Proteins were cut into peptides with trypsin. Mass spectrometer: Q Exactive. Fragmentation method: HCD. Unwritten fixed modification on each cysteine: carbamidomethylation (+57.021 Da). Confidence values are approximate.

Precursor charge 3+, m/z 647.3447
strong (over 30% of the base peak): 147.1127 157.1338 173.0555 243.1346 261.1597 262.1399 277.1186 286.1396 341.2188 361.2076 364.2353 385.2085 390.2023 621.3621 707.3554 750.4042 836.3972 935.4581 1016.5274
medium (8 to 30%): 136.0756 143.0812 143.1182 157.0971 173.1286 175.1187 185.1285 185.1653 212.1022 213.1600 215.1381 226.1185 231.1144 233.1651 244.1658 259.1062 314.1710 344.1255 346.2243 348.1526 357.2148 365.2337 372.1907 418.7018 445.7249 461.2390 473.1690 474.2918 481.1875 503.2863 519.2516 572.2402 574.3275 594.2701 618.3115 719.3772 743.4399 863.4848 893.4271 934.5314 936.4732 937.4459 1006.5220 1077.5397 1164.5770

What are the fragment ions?
147.1127: y1 +K; 262.1399: y2 +D; 361.2076: y3 +V; 474.2918: y4 +L; 621.3621: y5 +F; 750.4042: y6 +E; 863.4848: y7 +I; 934.5314: y8 +A; 503.2863: y9^2 +A; 364.2353: b3 +LLH; 707.3554: b6 +PMD; 836.3972: b7 +E; 418.7018: b7^2; 935.4581: b8 +V; 1077.5397: b10 +AA; 346.2243: b3-18; 143.0812: internal AA; 157.1338: internal AI-28; 185.1285: internal AI; 185.1653: internal LV-28; 213.1600: internal LV; 215.1381: internal IE-28; 233.1651: internal FL-28; 243.1346: internal IE; 259.1062: internal EF-18; 261.1597: internal FL; 277.1186: internal EF; 314.1710: internal AIE; 344.1255: internal PMD; 372.1907: internal IEF-18; 385.2085: internal AAIE; 390.2023: internal IEF; 461.2390: internal AIEF; 473.1690: internal PMDE; 481.1875: internal HPMD; 572.2402: internal PMDEV

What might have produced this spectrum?
LLHPMDEVAAIEFLVDK
Est. probability: 0.99
Next best: none

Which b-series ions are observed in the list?
b3, b6, b7, b8 and b10.

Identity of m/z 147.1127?
Ion y1 is the peak at m/z 147.1127: the last residue (K), charge 1+.